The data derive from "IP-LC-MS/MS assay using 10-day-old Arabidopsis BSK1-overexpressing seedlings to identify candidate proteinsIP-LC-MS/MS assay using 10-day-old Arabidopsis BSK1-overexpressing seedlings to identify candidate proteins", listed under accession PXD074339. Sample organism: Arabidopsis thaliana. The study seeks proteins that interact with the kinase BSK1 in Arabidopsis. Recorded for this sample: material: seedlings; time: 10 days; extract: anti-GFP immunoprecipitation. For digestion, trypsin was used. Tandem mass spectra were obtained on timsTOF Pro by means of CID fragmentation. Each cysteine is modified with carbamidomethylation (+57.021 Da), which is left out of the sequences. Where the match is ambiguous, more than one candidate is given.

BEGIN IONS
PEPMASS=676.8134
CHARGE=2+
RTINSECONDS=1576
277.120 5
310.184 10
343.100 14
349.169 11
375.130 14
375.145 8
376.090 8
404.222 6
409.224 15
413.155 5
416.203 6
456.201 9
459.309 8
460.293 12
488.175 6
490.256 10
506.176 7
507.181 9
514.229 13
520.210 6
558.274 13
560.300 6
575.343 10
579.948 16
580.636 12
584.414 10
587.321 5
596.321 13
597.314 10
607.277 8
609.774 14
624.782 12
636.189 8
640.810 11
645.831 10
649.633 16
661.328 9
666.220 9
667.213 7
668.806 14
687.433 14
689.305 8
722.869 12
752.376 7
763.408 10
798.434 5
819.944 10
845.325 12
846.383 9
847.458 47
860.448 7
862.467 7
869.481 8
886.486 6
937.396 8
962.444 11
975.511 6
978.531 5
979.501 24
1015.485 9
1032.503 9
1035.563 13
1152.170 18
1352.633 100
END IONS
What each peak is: 459.309 (y4), 847.458 (y7 +CID), 375.130 (b3 +CDV), 506.176 (b4 +M)
Putative IDs:
- CDVMCIDGVKR, fairly high
PTMs: only the fixed ones; Precursor error: +5.6 ppm; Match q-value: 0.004; Measured neutral mass: 1351.612 Da